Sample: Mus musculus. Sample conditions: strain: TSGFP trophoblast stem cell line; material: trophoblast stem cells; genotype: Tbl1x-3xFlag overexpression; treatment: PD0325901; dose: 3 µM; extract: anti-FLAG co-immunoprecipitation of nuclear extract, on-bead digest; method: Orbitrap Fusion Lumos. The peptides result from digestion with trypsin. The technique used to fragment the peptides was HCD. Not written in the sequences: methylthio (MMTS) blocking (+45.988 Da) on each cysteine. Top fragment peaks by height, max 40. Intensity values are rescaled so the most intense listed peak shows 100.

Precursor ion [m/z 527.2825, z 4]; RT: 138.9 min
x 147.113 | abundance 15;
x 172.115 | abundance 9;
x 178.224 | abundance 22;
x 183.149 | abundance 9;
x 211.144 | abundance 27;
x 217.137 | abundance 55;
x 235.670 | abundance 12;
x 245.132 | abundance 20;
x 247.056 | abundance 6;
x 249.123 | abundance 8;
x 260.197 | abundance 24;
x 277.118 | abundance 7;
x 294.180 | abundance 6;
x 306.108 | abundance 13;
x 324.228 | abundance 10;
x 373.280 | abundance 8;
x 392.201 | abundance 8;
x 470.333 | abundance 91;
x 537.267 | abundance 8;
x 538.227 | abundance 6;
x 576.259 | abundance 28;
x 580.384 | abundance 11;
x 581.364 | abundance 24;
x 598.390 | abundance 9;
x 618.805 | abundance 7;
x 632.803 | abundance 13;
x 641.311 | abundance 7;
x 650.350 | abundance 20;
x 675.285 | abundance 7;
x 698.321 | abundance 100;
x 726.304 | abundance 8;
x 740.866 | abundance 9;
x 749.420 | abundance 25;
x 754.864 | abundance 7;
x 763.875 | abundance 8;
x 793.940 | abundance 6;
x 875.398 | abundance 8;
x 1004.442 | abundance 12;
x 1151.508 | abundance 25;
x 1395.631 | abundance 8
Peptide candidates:
1. MLFESIHHGLDDIQPLIK - 90%
Mods: none | Molecular formula: C96H152N24O27S | Theoretical neutral mass: 2105.0979 Da | Backbone bonds with an ion: 8 of 17 | Source protein: tRNA (guanine(27)-N(2))-dimethyltransferase (Trmt1l, A2RSY6) | Species: Mus musculus | Neutral mass: 2105.101 Da | Order taken from the database: M1-L2, E4-D12
Fragment annotation: 147.113 y1 | 260.197 y2 | 373.280 y3 | 470.333 y4 | 235.670 y4++ | 598.390 y5 | 245.132 b2 | 392.201 b3 | 1395.631 b12 | 698.321 b12++ | 754.864 b13++ | 581.364 y5-NH3 | 217.137 a2 | 183.149 internal PL-CO | 211.144 internal PL | 249.123 internal FE-CO | 277.118 internal FE | 324.228 internal PLI